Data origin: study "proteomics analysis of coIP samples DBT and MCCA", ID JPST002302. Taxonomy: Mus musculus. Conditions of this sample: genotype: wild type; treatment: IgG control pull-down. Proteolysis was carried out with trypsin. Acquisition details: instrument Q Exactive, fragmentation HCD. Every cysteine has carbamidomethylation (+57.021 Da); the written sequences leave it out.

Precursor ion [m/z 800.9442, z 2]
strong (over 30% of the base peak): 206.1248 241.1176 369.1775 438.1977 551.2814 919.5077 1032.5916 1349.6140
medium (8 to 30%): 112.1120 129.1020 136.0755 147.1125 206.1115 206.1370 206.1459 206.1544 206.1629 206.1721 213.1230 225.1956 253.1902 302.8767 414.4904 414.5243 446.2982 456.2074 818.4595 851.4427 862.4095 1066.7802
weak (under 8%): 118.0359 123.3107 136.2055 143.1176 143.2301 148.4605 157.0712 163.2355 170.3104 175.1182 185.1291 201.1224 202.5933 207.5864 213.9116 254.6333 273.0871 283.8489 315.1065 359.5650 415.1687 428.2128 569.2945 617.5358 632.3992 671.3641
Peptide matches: {"[+26.0157]-VDQSILTGESVSVIK": "90%"}
Error: +1.2 ppm
Explained intensity: 41%
Cleavages seen: 9 of 14
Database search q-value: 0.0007
Order taken from the database: V1-D2, G8-E9, S10-V11, S12-I14
Assigned peaks: {"y1+": 147.1125, "y4+": 446.2982, "y6+": 632.3992, "y8+": 818.4595, "y9+": 919.5077, "y10+": 1032.5916, "b2+": 241.1176, "b3+": 369.1775, "b4+": 456.2074, "b5+": 569.2945, "y1-H2O+": 129.1020, "b4-H2O+": 438.1977, "b5-H2O+": 551.2814, "a2+": 213.1230, "a4+": 428.2128}